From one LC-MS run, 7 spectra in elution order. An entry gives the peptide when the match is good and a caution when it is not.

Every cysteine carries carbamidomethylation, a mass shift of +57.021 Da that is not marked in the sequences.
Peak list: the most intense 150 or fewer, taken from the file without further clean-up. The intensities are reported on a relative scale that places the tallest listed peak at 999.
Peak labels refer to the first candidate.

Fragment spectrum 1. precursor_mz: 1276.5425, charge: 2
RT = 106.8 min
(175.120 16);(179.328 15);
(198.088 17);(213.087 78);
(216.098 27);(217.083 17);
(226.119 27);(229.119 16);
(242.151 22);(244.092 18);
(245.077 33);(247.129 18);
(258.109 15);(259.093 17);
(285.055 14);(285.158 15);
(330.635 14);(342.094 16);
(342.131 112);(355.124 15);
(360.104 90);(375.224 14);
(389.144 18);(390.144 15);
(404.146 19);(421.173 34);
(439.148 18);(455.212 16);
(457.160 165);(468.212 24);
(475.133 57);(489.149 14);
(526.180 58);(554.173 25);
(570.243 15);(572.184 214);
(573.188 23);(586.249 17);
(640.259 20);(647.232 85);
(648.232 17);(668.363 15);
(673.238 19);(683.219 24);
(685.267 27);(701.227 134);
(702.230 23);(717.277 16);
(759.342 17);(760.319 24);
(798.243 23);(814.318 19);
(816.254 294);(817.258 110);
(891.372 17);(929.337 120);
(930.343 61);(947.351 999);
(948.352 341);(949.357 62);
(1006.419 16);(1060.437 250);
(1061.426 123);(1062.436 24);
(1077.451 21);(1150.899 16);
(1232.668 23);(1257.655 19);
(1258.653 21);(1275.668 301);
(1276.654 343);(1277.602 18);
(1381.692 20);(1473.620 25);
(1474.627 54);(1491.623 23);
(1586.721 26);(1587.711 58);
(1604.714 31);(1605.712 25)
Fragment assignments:
| m/z | ion |
|---|---|
| 247.129 | y2+ +DL |
| 947.351 | y8+ |
| 1060.437 | y9+ +L |
| 1474.627 | y13+ |
| 421.173 | b3+ +QYE |
| 891.372 | b7+ |
| 1006.419 | b8+ +D |
| 1077.451 | b9+ +A |
| 1491.623 | b13+ |
| 1604.714 | b14+ +L |
| 229.119 | y2-H2O+ |
| 929.337 | y8-H2O+ |
| 404.146 | b3-NH3+ |
| 647.232 | b5-NH3+ |
| 759.342 | b6-H2O+ |
| 760.319 | b6-NH3+ |
| 1473.620 | b13-H2O+ |
| 1586.721 | b14-H2O+ |
| 1587.711 | b14-NH3+ |
| 198.088 | internal NT-H2O |
| 213.087 | internal PD |
| 216.098 | internal NT |
| 217.083 | internal DE-CO |
| 244.092 | internal QD |
| 245.077 | internal DE |
| 258.109 | internal EQ |
| 342.094 | internal DED-H2O |
| 342.131 | internal PDE |
| 360.104 | internal DED |
| 455.212 | internal LPDE |
| 457.160 | internal PDED |
| 475.133 | internal DEDD |
| 489.149 | internal EDDE |
| 572.184 | internal PDEDD |
| 701.227 | internal PDEDDE |
| 573.188 | internal PDEDD isotope |
| 648.232 | b5-NH3+ isotope |
| 702.230 | internal PDEDDE isotope |
| 930.343 | y8-H2O+ isotope |
| 948.352 | y8+ isotope |
| 949.357 | y8+ 2nd isotope |
| 1605.712 | b14+ isotope |
Proposed sequence: QYEQDLNDAQNTALPDEDDEDL picked at isotope +1 90%
Monoisotopic mass: 2550.0518 Da
Protein: GTP-binding nuclear protein (NEMVEDRAFT_v1g170199, A7SG05)

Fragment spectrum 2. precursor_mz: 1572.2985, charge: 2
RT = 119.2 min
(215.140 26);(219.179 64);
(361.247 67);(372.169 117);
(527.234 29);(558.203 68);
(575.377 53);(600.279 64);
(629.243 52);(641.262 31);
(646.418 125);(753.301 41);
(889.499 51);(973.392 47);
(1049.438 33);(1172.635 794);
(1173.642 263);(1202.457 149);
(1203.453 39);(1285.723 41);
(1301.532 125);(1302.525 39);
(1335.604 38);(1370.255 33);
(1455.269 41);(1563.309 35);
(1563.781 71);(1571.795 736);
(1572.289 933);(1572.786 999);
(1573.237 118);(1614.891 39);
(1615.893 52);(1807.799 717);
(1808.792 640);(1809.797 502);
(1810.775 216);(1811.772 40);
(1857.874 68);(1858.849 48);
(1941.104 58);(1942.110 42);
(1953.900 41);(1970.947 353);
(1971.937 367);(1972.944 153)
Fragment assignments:
| m/z | ion |
|---|---|
| 361.247 | y3+ +TLK |
| 575.377 | y5+ +TI |
| 646.418 | y6+ +A |
| 889.499 | y9+ +GAD |
| 1172.635 | y11+ +PW |
| 1285.723 | y12+ +I |
| 1614.891 | y15+ +SEL |
| 1941.104 | y18+ +VKV |
| 372.169 | b3+ +YAH |
| 600.279 | b5+ +LD |
| 973.392 | b8+ +EED |
| 1202.457 | b10+ +ND |
| 1301.532 | b11+ +V |
| 1857.874 | b16+ |
| 1970.947 | b17+ +I |
| 1953.900 | b17-NH3+ |
| 1571.795 | precursor++ |
| 215.140 | internal TI |
| 1173.642 | y11+ isotope |
| 1203.453 | b10+ isotope |
| 1302.525 | b11+ isotope |
| 1572.289 | precursor++ isotope |
| 1572.786 | precursor++ 2nd isotope |
| 1615.893 | y15+ isotope |
| 1942.110 | y18+ isotope |
| 1971.937 | b17+ isotope |
| 1972.944 | b17+ 2nd isotope |
Proposed sequence: YAHLDEEDNDVKVSELIPWGADATITLK picked at isotope +1 90%
Monoisotopic mass: 3141.5506 Da
Protein: Fascin (NEMVEDRAFT_v1g182068, A7RUD3)

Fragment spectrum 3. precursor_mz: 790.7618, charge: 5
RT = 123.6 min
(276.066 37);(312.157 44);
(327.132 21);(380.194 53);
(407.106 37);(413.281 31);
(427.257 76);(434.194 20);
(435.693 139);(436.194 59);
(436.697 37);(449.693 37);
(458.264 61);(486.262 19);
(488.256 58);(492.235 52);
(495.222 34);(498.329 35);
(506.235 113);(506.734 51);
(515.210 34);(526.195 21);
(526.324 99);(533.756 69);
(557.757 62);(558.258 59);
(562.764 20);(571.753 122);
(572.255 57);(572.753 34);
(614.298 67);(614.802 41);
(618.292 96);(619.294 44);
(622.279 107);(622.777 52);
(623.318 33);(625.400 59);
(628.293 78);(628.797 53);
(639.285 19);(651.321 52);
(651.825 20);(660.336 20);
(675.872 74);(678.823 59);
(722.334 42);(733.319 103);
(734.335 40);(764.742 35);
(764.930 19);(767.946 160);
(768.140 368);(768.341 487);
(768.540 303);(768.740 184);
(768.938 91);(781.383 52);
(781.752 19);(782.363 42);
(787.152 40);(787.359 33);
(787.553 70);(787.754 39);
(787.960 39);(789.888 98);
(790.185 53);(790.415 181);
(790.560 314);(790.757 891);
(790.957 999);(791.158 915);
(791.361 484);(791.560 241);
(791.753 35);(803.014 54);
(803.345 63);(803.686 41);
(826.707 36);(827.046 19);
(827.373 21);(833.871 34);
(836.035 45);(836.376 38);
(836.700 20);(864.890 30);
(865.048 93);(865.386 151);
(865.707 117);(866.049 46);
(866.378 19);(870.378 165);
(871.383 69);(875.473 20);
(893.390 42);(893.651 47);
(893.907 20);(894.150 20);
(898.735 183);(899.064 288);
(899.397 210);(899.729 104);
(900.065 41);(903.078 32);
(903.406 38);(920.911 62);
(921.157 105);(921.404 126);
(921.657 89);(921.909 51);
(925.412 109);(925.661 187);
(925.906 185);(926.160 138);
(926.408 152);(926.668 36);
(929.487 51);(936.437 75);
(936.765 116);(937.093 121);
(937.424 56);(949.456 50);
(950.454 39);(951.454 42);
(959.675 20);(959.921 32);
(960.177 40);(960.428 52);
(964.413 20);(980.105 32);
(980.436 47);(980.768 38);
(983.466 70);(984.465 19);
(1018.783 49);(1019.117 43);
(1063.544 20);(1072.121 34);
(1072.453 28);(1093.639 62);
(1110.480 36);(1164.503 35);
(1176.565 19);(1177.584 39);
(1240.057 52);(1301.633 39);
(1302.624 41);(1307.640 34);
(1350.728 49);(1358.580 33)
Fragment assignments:
| m/z | ion |
|---|---|
| 458.264 | y4+ |
| 618.292 | y5+ +C |
| 733.319 | y6+ +D |
| 870.378 | y7+ +H |
| 435.693 | y7++ |
| 983.466 | y8+ +L |
| 492.235 | y8++ |
| 557.757 | y9++ +M |
| 622.279 | y10++ +E |
| 1358.580 | y11+ +D |
| 803.014 | y20+++ |
| 836.035 | y21+++ +V |
| 865.048 | y22+++ +S |
| 898.735 | y23+++ +T |
| 936.437 | y24+++ +L |
| 980.105 | y25+++ +M |
| 380.194 | b3+ +IHE |
| 495.222 | b4+ +D |
| 623.318 | b5+ +K |
| 312.157 | b5++ |
| 506.235 | b8++ +LCD |
| 571.753 | b9++ +M |
| 628.293 | b10++ +L |
| 678.823 | b11++ +T |
| 722.334 | b12++ +S |
| 826.707 | b21+++ |
| 1164.503 | b29+++ |
| 787.152 | precursor-NH3^5 |
| 790.560 | precursor^5 |
| 407.106 | internal CDM |
| 436.194 | y7++ isotope |
| 436.697 | y7++ 2nd isotope |
| 506.734 | b8++ isotope |
| 558.258 | y9++ isotope |
| 572.255 | b9++ isotope |
| 572.753 | b9++ 2nd isotope |
| 619.294 | y5+ isotope |
| 622.777 | y10++ isotope |
| 628.797 | b10++ isotope |
| 787.359 | precursor-NH3^5 isotope |
| 787.553 | precursor-NH3^5 2nd isotope |
| 787.754 | precursor-NH3^5 3rd isotope |
| 790.757 | precursor^5 isotope |
| 790.957 | precursor^5 2nd isotope |
| 791.158 | precursor^5 3rd isotope |
| 803.345 | y20+++ isotope |
| 803.686 | y20+++ 2nd isotope |
| 827.046 | b21+++ isotope |
| 827.373 | b21+++ 2nd isotope |
| 836.376 | y21+++ isotope |
| 865.386 | y22+++ isotope |
| 871.383 | y7+ isotope |
| 899.064 | y23+++ isotope |
| 899.397 | y23+++ 2nd isotope |
| 899.729 | y23+++ 3rd isotope |
| 936.765 | y24+++ isotope |
| 937.093 | y24+++ 2nd isotope |
| 937.424 | y24+++ 3rd isotope |
| 980.436 | y25+++ isotope |
| 980.768 | y25+++ 2nd isotope |
| 984.465 | y8+ isotope |
Proposed sequence: IHEDKLCDMLTSVGDRFSEDEIDEMLHDCPVDK picked at isotope +1 99%
Monoisotopic mass: 3947.7322 Da
Protein: EF-hand domain-containing protein (NEMVEDRAFT_v1g163008, A7RUX1)

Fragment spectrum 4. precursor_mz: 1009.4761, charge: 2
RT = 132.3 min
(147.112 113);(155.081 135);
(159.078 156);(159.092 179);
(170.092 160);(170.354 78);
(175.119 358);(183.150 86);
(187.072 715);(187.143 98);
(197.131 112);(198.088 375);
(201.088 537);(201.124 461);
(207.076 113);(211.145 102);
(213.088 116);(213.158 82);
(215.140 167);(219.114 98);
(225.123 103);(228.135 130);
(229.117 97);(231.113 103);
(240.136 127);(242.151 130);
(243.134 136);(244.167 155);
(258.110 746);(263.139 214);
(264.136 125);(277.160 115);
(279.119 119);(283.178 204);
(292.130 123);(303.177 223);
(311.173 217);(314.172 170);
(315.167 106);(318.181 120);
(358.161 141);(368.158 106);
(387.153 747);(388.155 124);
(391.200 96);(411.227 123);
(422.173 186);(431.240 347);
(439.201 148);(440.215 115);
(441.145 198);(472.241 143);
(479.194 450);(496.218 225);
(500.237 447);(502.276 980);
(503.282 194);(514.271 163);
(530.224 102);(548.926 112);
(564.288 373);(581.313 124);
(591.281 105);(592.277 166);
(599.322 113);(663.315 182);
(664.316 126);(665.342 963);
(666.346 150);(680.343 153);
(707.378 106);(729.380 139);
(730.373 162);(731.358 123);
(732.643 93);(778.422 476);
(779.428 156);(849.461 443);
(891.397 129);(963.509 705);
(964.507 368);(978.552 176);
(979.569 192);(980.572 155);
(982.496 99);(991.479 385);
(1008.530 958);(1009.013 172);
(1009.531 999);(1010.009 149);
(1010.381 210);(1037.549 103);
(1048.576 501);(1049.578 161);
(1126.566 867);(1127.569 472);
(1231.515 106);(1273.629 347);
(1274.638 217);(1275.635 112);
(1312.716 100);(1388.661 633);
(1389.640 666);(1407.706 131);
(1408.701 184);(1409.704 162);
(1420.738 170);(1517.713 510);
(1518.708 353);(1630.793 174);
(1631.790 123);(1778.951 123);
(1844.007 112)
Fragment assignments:
| m/z | ion |
|---|---|
| 175.119 | y1+ +R |
| 303.177 | y2+ +Q |
| 431.240 | y3+ +Q |
| 502.276 | y4+ +A |
| 665.342 | y5+ +Y |
| 778.422 | y6+ +L |
| 849.461 | y7+ +A |
| 963.509 | y8+ +N |
| 1126.566 | y9+ +Y |
| 1273.629 | y10+ +F |
| 1388.661 | y11+ +D |
| 1517.713 | y12+ +E |
| 1630.793 | y13+ +L |
| 187.072 | b2+ +DA |
| 258.110 | b3+ +A |
| 387.153 | b4+ +E |
| 500.237 | b5+ +L |
| 159.078 | a2+ |
| 472.241 | a5+ |
| 201.088 | internal AE |
| 215.140 | internal EL-CO |
| 225.123 | internal EL-H2O |
| 243.134 | internal EL |
| 314.172 | internal AEL |
| 358.161 | internal LED |
| 496.218 | internal FYNA |
| 388.155 | b4+ isotope |
| 503.282 | y4+ isotope |
| 666.346 | y5+ isotope |
| 779.428 | y6+ isotope |
| 964.507 | y8+ isotope |
| 1127.569 | y9+ isotope |
| 1274.638 | y10+ isotope |
| 1275.635 | y10+ 2nd isotope |
| 1518.708 | y12+ isotope |
| 1631.790 | y13+ isotope |
Proposed sequence: DAAELEDFYNALYAQQR picked at isotope +1 99%
Monoisotopic mass: 2015.9225 Da
Protein: Uncharacterized protein (NEMVEDRAFT_v1g232380, A7RX37)

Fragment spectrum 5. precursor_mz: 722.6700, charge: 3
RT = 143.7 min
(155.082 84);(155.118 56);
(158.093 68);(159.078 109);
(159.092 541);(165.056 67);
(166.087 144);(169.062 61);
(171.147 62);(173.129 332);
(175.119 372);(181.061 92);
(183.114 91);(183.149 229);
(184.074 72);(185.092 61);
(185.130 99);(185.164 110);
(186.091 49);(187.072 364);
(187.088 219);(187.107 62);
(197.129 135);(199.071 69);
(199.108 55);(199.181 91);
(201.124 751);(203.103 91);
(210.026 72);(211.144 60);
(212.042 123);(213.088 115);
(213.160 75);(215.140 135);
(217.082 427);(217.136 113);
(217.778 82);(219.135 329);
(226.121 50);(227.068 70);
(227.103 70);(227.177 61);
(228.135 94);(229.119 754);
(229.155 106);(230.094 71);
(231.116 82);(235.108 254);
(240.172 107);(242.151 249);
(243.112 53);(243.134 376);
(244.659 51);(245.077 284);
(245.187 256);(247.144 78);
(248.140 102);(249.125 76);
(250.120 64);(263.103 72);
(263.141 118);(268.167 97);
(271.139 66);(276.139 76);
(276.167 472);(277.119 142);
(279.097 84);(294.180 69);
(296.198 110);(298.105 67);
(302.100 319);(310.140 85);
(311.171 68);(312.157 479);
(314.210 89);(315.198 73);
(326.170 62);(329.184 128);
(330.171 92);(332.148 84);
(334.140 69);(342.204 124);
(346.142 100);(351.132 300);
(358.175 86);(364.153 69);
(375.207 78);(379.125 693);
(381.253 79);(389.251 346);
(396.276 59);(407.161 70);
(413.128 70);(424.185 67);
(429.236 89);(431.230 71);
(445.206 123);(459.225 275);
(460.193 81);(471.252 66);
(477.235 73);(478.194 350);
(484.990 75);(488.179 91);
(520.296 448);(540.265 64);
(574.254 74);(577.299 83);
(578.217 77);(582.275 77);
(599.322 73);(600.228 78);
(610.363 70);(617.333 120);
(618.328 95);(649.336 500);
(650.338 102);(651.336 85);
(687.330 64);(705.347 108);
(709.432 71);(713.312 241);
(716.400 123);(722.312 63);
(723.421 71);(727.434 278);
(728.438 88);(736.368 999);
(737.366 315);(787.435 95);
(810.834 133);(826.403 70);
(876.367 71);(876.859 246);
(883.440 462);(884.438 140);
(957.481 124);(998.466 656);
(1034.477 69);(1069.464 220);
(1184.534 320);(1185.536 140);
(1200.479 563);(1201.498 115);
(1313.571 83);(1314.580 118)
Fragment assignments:
| m/z | ion |
|---|---|
| 175.119 | y1+ +R |
| 276.167 | y2+ +T |
| 389.251 | y3+ +L |
| 520.296 | y4+ +M |
| 649.336 | y5+ +E |
| 736.368 | y6+ +S |
| 883.440 | y7+ +F |
| 998.466 | y8+ +D |
| 1184.534 | y10+ +GE |
| 1313.571 | y11+ +E |
| 229.119 | b2+ +VE |
| 342.204 | b3+ +I |
| 471.252 | b4+ +E |
| 705.347 | b6+ +SF |
| 158.093 | y1-NH3+ |
| 540.265 | b5-H2O+ |
| 687.330 | b6-H2O+ |
| 201.124 | a2+ |
| 314.210 | a3+ |
| 302.100 | internal GED |
| 334.140 | internal FEG |
| 346.142 | internal ESF-H2O |
| 364.153 | internal ESF |
| 424.185 | internal FFE |
| 477.235 | internal IESF |
| 650.338 | y5+ isotope |
| 651.336 | y5+ 2nd isotope |
| 737.366 | y6+ isotope |
| 884.438 | y7+ isotope |
| 1185.536 | y10+ isotope |
| 1314.580 | y11+ isotope |
Proposed sequence: VEIESFFEGEDFSEMLTR picked at isotope +1 99%
Monoisotopic mass: 2163.9671 Da
Protein: Endoplasmic reticulum chaperone BIP (NEMVEDRAFT_v1g216823, A7SSL5)

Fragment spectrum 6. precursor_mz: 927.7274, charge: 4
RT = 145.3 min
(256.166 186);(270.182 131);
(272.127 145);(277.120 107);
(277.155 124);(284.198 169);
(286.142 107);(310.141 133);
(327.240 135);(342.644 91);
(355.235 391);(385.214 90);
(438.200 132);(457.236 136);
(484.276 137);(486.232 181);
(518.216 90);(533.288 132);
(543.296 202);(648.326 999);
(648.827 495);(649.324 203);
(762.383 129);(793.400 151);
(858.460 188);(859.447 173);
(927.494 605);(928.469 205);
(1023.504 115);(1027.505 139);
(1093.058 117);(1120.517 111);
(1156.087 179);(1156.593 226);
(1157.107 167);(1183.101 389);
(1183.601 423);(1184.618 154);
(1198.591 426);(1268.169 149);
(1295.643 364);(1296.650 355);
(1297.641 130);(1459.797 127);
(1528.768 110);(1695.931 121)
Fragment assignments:
| m/z | ion |
|---|---|
| 533.288 | y4+ |
| 858.460 | y7+ +PID |
| 1198.591 | y10+ +PNE |
| 1295.643 | y11+ +P |
| 277.155 | b2+ +IY |
| 286.142 | internal EGV |
| 438.200 | internal PPNE |
| 1296.650 | y11+ isotope |
Proposed sequence: IYPLPEAEGVDPDLPETVFTNLPPNEPIDCVVR picked at isotope +2 40% / IYPLPEAEGVDPDLPETVFTN[Deamidated]LPPNEPIDCVVR picked at isotope +1 20% / anything else 40%

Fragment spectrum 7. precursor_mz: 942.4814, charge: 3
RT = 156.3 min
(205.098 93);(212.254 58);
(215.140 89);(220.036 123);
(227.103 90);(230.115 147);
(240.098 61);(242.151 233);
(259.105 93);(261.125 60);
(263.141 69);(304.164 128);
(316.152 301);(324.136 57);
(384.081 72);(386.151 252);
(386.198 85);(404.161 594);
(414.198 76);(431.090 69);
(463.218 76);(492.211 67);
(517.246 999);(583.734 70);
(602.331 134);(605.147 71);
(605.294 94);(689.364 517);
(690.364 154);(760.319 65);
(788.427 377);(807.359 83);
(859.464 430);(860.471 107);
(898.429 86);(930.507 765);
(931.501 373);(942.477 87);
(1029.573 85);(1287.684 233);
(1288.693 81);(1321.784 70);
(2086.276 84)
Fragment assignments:
| m/z | ion |
|---|---|
| 304.164 | y2+ +ER |
| 602.331 | y5+ +QAV |
| 689.364 | y6+ +S |
| 788.427 | y7+ +V |
| 859.464 | y8+ +A |
| 930.507 | y9+ +A |
| 1029.573 | y10+ +V |
| 1287.684 | y13+ +SGN |
| 205.098 | b2+ +GF |
| 492.211 | b5+ +DTA |
| 605.294 | b6+ +L |
| 807.359 | b8+ +SD |
| 386.198 | y3-NH3+ |
| 242.151 | internal VAA |
| 259.105 | internal SGN |
| 316.152 | internal LSD |
| 463.218 | internal SDLF |
| 690.364 | y6+ isotope |
| 860.471 | y8+ isotope |
| 1288.693 | y13+ isotope |
Proposed sequence: GFDTALSDLFGLGSGVSGNVAAVSQAVER picked at isotope +1 90%
Monoisotopic mass: 2823.4039 Da
Protein: Mutator-like transposase domain-containing protein (NEMVEDRAFT_v1g245240, A7SH47)

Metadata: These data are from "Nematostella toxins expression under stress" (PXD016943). Sample organism: Nematostella vectensis. Sample conditions: material: whole polyps (3 females pooled); strain: North Carolina population; treatment: control (20 °C, normal conditions). Proteolytic enzyme: trypsin. Spectra were acquired by HCD fragmentation; the instrument was Q Exactive.